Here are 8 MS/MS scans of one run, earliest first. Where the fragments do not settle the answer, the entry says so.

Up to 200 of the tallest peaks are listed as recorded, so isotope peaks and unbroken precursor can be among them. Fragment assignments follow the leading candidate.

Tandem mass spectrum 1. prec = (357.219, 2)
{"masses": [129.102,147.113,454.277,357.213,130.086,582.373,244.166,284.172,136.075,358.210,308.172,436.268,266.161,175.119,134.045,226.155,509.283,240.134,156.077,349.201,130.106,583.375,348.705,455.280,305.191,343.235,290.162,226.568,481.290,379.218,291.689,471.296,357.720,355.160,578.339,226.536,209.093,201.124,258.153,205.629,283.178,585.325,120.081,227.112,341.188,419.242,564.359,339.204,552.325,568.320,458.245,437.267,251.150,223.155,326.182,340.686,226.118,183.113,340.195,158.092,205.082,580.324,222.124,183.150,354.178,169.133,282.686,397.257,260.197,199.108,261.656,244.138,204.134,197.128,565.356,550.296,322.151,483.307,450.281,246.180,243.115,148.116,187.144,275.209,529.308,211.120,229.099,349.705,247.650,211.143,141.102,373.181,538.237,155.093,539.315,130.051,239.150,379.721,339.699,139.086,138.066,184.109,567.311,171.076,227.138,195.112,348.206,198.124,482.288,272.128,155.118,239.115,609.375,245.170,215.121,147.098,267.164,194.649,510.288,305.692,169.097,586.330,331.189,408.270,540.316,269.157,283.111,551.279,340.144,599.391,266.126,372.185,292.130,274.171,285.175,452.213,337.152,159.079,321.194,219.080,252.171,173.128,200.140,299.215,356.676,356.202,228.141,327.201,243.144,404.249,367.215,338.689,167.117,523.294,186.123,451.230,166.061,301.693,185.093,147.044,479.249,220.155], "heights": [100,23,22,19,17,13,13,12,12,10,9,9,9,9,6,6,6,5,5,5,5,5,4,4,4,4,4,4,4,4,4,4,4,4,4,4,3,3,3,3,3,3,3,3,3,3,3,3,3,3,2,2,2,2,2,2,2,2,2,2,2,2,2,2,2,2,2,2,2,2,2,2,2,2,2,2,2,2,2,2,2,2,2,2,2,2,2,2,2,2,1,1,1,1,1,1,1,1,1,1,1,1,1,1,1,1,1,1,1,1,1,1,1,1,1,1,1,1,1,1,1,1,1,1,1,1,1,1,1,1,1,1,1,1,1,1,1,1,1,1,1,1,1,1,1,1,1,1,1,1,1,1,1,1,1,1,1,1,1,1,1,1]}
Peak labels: 129.102 y1-H2O; 130.086 y1-NH3; 130.106 y1-H2O isotope; 147.113 y1; 148.116 y1 isotope; 186.123 y2-H2O; 198.124 b4-H2O++; 204.134 y2; 226.118 b2-NH3; 243.144 b2; 283.178 y3-H2O; 339.204 b3-NH3; 340.195 y4-H2O; 341.188 y4-NH3; 348.705 precursor-NH3++; 471.296 y5; 550.296 b6-NH3; 568.320 y6-NH3; 585.325 y6; 586.330 y6 isotope
Peptide call: KNLGPGK 55%

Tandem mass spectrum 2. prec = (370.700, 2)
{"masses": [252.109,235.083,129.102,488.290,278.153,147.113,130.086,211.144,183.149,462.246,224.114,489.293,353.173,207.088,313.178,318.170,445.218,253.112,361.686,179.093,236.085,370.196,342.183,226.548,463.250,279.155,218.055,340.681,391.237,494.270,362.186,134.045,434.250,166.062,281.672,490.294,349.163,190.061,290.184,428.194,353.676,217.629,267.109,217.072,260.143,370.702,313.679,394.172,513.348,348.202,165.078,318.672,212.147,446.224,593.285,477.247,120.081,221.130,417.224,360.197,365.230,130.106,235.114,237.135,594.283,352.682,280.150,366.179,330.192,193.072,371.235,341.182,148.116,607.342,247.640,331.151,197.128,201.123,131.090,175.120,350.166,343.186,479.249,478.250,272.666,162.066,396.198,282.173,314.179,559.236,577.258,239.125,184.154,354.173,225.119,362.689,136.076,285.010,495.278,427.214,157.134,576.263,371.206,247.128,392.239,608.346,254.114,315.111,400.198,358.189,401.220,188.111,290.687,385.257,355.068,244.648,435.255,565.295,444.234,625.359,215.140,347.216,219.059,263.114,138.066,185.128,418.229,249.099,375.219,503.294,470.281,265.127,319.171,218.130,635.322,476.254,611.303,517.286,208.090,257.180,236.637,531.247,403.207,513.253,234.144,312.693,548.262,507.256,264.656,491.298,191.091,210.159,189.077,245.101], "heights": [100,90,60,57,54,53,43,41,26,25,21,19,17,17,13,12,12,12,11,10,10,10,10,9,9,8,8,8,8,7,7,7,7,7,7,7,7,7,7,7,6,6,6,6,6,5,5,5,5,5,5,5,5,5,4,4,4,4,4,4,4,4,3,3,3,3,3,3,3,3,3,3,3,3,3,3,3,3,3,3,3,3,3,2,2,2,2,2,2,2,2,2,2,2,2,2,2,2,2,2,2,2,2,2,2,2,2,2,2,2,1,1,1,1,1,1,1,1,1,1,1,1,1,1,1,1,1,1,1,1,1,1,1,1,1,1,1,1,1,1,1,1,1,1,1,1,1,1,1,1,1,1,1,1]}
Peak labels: no ion series assigned
Peptide call: not identified

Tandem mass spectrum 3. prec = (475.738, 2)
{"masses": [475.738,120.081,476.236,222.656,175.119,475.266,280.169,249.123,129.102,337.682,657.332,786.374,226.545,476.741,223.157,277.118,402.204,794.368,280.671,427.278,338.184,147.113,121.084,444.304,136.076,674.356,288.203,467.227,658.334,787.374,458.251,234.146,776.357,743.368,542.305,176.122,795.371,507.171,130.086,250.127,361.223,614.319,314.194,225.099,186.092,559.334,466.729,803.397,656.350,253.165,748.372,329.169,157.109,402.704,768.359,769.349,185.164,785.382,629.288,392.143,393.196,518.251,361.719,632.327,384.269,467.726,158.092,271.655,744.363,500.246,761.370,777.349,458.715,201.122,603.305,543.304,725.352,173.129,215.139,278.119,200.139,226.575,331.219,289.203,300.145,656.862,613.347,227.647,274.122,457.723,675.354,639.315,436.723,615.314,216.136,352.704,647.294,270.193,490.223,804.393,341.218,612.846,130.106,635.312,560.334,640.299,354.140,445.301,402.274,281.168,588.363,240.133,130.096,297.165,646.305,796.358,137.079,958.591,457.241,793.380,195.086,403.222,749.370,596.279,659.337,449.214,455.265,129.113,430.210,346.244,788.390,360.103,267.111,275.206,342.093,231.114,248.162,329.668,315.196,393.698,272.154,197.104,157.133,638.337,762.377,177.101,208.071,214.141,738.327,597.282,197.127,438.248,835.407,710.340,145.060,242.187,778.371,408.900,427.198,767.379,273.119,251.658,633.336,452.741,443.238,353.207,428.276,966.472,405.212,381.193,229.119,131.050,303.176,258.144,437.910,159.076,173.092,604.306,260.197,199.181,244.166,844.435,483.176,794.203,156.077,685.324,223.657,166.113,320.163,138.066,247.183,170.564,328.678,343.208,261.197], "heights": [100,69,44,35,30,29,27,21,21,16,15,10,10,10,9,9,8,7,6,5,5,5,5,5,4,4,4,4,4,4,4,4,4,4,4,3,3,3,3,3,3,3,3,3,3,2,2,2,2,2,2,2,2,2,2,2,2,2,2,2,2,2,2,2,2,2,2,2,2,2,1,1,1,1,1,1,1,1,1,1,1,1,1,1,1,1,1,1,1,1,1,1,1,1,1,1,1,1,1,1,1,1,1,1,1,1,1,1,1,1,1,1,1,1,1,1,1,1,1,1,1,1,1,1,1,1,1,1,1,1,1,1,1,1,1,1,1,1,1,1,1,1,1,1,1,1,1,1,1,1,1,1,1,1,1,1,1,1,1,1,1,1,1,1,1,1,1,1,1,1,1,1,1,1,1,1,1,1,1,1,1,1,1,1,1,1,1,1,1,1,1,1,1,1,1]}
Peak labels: 120.081 immonium F; 121.084 immonium F isotope; 129.113 immonium R; 157.109 y1-H2O; 158.092 y1-NH3; 175.119 y1; 176.122 y1 isotope; 201.122 int(DI-CO); 229.119 int(DI); 249.123 a2; 250.127 a2 isotope; 270.193 int(IR); 271.655 y4-NH3++; 272.154 y4-NH3++ isotope; 277.118 b2; 278.119 b2 isotope; 280.169 y4++; 280.671 y4++ isotope; 314.194 y2-NH3; 315.196 y2-NH3 isotope; 328.678 y5-H2O++; 329.169 y5-NH3++; 329.668 y5-NH3++ isotope; 331.219 y2; 337.682 y5++; 338.184 y5++ isotope; 342.093 int(EDD-H2O); 360.103 int(EDD); 392.143 b3; 393.196 y6-H2O++; 393.698 y6-H2O++ isotope; 402.204 y6++; 402.704 y6++ isotope; 427.278 y3-NH3; 444.304 y3; 466.729 precursor-H2O++; 467.227 precursor-NH3++; 467.726 precursor-NH3++ isotope; 475.738 precursor++; 476.236 precursor++ isotope; 476.741 precursor++ 2nd isotope; 500.246 int(DDIR); 507.171 b4; 542.305 y4-NH3; 543.304 y4-NH3 isotope; 559.334 y4; 560.334 y4 isotope; 656.350 y5-H2O; 657.332 y5-NH3; 658.334 y5-NH3 isotope; 659.337 y5-NH3 2nd isotope; 674.356 y5; 675.354 y5 isotope; 776.357 b6; 786.374 y6-NH3; 787.374 y6-NH3 isotope; 803.397 y6
Peptide call: FEDDIRR 85%
Calculated monoisotopic mass: 949.4617 Da
Share of listed intensity explained: 64%

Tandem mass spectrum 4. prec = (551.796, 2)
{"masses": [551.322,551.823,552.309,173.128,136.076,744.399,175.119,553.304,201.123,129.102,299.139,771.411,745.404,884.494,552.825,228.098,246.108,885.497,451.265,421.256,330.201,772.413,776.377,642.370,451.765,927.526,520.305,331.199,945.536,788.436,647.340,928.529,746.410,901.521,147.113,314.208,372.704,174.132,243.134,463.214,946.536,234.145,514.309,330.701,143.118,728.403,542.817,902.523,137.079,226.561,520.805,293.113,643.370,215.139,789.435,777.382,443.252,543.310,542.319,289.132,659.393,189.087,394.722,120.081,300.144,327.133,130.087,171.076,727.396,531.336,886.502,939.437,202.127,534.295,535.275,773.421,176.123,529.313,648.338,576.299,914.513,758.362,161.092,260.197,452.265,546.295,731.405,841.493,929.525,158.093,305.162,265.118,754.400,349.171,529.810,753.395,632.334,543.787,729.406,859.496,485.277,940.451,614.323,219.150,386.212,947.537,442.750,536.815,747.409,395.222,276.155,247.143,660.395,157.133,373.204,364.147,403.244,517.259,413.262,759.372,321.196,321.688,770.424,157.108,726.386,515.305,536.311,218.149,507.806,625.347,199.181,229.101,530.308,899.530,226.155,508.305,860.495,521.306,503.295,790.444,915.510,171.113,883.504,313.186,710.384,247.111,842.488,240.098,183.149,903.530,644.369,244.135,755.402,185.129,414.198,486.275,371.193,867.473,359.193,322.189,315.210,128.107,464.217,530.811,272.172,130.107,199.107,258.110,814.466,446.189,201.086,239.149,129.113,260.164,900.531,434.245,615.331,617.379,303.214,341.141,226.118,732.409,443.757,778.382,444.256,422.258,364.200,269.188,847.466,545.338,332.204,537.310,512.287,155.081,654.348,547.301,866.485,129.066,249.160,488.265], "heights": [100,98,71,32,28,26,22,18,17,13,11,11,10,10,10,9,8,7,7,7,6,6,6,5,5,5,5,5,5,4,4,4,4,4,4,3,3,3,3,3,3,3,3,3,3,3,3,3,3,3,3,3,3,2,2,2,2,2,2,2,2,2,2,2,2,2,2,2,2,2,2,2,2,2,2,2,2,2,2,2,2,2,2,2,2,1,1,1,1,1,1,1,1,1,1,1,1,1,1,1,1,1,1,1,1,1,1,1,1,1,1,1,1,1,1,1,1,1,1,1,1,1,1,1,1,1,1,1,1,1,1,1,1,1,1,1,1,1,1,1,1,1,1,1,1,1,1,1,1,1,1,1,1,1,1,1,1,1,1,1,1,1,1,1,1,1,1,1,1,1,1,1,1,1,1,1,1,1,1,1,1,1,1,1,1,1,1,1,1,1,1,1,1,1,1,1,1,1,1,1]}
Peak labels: 129.113 immonium R; 157.108 y1-H2O; 158.093 y1-NH3; 161.092 a2; 171.076 b2-H2O; 175.119 y1; 176.123 y1 isotope; 189.087 b2; 228.098 b3-H2O; 229.101 b3-H2O isotope; 246.108 b3; 247.111 b3 isotope; 331.199 a4; 332.204 a4 isotope; 359.193 b4; 372.704 y7++; 373.204 y7++ isotope; 414.198 int(PTSQ); 546.295 y5; 547.301 y5 isotope; 647.340 y6; 648.338 y6 isotope; 726.386 y7-H2O; 744.399 y7; 745.404 y7 isotope; 746.410 y7 2nd isotope; 747.409 y7 3rd isotope
Peptide call: TSGIPTSQVGR 90%
Calculated monoisotopic mass: 1101.5778 Da
Share of listed intensity explained: 14%
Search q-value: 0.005
Protein's organism: Fervidobacterium pennivorans

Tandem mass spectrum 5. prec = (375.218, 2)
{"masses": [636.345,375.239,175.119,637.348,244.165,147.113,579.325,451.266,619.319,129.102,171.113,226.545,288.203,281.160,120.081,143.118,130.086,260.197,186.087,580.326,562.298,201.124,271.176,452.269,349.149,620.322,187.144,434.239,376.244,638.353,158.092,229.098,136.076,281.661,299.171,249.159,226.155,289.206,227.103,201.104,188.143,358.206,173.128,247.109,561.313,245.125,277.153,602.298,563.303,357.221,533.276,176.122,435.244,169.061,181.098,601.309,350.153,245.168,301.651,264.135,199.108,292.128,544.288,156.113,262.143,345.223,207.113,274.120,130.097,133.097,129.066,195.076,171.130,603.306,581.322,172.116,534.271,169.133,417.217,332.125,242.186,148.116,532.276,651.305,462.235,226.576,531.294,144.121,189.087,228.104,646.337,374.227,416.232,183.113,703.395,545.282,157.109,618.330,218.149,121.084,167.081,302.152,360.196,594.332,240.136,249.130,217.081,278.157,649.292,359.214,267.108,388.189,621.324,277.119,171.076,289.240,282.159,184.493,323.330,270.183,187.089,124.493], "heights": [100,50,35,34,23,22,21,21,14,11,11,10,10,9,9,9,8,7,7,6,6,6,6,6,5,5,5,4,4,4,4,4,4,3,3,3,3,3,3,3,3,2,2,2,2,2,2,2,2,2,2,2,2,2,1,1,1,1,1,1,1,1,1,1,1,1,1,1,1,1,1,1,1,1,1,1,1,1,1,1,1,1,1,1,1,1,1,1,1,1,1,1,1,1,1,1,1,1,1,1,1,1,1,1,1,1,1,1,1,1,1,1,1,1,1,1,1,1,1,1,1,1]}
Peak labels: no ion series assigned
Peptide call: no peptide assigned

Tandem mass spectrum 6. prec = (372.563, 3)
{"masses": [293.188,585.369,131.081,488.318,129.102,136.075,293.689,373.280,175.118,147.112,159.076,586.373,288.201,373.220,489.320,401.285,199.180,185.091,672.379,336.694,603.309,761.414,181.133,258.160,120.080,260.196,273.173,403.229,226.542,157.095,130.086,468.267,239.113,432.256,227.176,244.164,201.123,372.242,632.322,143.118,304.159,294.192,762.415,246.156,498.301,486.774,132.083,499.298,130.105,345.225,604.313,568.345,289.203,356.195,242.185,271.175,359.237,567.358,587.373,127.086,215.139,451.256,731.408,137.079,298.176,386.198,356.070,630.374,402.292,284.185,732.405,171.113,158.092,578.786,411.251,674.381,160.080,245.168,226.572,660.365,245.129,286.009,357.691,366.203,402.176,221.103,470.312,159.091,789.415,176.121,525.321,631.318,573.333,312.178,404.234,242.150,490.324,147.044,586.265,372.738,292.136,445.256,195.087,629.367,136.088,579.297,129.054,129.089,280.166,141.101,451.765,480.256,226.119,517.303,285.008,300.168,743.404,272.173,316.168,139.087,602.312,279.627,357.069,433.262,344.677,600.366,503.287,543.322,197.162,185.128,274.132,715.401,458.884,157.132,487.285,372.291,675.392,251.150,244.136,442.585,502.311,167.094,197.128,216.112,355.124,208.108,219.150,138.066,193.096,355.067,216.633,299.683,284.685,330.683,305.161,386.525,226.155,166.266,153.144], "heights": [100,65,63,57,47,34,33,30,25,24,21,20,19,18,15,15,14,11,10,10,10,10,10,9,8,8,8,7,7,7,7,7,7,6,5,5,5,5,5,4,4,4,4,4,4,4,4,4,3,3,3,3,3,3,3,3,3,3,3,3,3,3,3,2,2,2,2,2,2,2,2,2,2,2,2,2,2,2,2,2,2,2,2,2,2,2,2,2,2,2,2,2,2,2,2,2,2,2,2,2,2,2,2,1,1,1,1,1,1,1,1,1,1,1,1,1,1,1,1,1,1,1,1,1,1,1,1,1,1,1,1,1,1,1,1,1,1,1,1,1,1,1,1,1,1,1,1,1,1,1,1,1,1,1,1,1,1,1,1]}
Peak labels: 158.092 y1-NH3; 175.118 y1; 176.121 y1 isotope; 199.180 a2; 227.176 b2; 271.175 y2-NH3; 288.201 y2; 289.203 y2 isotope; 386.198 y3-NH3; 403.229 y3; 404.234 y3 isotope; 445.256 y8++; 498.301 y4-H2O; 573.333 y5; 600.366 b6; 674.381 y6; 743.404 y7-H2O; 761.414 y7; 762.415 y7 isotope
Peptide call: IIKSTGIDIR 90%
Calculated monoisotopic mass: 1114.6710 Da
Share of listed intensity explained: 11%
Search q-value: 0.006
Protein's organism: Fervidobacterium pennivorans

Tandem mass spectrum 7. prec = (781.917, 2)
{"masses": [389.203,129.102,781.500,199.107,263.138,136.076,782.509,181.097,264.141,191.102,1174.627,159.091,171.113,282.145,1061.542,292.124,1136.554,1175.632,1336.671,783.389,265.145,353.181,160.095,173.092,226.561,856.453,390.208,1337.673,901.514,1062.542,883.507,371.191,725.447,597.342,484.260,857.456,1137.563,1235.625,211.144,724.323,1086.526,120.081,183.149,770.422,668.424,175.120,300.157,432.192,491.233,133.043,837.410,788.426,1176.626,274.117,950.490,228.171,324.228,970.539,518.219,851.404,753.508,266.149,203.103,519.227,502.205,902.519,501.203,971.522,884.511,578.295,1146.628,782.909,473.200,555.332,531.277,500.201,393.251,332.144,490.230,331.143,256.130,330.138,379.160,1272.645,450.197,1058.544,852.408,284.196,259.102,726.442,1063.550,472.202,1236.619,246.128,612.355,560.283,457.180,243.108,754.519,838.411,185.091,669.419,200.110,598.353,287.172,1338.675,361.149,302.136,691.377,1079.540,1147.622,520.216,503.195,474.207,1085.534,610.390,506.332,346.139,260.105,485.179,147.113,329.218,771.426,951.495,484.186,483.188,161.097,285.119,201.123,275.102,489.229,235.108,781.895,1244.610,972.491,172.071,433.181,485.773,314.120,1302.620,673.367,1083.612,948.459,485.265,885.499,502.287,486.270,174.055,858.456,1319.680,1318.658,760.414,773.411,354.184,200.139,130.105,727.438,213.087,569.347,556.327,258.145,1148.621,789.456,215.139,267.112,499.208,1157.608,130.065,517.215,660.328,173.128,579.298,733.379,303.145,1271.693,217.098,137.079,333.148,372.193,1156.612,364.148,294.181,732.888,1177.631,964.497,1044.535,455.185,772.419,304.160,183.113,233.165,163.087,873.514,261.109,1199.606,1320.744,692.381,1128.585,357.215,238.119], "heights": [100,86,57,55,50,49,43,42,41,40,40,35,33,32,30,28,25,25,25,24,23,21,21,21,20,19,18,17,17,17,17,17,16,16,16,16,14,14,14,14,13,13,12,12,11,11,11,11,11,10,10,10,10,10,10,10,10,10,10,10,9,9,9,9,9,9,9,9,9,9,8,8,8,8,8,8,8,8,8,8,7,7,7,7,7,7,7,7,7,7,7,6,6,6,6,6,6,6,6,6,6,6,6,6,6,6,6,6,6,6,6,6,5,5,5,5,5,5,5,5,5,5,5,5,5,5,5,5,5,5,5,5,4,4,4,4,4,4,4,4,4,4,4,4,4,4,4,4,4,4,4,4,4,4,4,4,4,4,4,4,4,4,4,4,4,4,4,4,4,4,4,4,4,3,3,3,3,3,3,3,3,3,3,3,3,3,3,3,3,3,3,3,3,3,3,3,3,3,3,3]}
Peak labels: no ion series assigned
Peptide call: none found

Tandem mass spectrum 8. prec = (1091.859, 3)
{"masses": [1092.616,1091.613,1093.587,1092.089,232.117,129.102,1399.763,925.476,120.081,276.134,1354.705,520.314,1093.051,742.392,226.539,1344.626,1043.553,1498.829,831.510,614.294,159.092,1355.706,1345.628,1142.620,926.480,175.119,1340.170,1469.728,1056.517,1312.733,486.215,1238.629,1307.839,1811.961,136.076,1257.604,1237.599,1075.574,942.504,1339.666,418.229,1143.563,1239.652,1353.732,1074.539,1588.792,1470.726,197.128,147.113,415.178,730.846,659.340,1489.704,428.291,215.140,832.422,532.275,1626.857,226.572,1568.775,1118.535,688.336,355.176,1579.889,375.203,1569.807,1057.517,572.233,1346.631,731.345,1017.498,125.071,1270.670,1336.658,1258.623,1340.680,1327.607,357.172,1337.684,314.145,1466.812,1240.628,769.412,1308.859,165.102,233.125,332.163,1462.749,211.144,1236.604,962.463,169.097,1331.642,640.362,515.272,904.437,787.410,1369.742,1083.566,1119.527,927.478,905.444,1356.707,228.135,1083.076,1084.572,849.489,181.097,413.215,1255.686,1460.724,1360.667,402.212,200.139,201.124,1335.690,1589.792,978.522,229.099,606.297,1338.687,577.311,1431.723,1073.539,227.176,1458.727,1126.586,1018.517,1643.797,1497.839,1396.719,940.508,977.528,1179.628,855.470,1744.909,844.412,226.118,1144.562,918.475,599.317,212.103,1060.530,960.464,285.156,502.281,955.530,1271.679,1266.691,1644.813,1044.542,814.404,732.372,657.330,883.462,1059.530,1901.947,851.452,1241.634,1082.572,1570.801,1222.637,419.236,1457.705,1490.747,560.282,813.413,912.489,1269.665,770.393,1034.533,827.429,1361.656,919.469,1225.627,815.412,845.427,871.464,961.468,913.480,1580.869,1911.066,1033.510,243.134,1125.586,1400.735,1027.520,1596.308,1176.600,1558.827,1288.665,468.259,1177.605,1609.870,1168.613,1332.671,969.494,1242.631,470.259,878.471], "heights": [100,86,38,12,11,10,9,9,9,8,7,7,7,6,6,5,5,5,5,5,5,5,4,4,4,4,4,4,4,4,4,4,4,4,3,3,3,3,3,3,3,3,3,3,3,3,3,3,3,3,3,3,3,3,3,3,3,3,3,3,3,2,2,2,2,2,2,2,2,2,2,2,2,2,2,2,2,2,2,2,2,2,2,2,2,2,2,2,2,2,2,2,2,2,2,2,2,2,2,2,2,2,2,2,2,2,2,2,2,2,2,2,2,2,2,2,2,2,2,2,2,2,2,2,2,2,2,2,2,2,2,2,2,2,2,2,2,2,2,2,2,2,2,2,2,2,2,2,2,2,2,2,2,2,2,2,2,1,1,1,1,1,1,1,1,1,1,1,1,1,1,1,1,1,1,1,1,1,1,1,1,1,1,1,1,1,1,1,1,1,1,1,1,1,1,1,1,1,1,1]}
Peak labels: 136.076 immonium Y; 175.119 y1; 200.139 b2; 486.215 b8-NH3++; 730.846 b12++; 731.345 b12++ isotope; 844.412 b15++; 925.476 y7; 926.480 y7 isotope; 927.478 y7 2nd isotope; 1056.517 y8; 1057.517 y8 isotope; 1327.607 y11-NH3; 1331.642 b11; 1344.626 y11; 1345.628 y11 isotope; 1346.631 y11 2nd isotope; 1457.705 y12
Peptide call: AKEYDLHMMLVEVAGEISNSMPYYVVER 90%
Calculated monoisotopic mass: 3272.5556 Da
Share of listed intensity explained: 8%
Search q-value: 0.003
Protein's organism: Fervidobacterium pennivorans
Further peaks fit a co-eluting peptide: GNKDIQIIENIPTLSVTVVGFNWSINPSSK/3 at m/z 1090.92, with 147.113 y1; 418.229 y4; 532.275 y5; 1125.586 b10; 1236.604 y11

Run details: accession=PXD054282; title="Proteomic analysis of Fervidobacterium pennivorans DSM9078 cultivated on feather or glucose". Organism of origin: Fervidobacterium pennivorans DSM 9078. The sample: strain: DSM 9078; genome: CP003260. The digesting enzyme was trypsin. Measurements were performed with Orbitrap Exploris 480 as the instrument.